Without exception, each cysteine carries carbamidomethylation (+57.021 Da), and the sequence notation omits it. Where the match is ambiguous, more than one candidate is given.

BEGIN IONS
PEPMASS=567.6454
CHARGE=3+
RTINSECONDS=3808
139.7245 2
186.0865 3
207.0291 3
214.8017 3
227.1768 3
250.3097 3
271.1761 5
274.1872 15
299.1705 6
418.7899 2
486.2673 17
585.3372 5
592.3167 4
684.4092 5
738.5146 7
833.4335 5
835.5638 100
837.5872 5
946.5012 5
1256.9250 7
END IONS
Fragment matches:
- y2, 274.19
- y4, 486.27
- y5, 585.34
- y6, 684.41
- b2, 227.18
- b8, 946.50
ID: LINEIFSEAVVPDVR
How sure: 90%
Modifications: none
Molecular formula: C77H125N19O24
Monoisotopic mass: 1699.9145 Da
Backbone bonds with an ion: 6 of 14
Protein: Brahma-associated protein 111kD (Bap111, Q9BIW6)
Protein positions: 227-241
Precursor neutral mass: 1699.914 Da

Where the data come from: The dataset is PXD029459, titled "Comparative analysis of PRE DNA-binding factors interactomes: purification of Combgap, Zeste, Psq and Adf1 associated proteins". This one is from Drosophila melanogaster. Conditions of this sample: strain: S2 cells; material: nuclear extract; extract: immunoprecipitation eluate. Proteolysis was carried out with trypsin. The instrument was Orbitrap Fusion Lumos.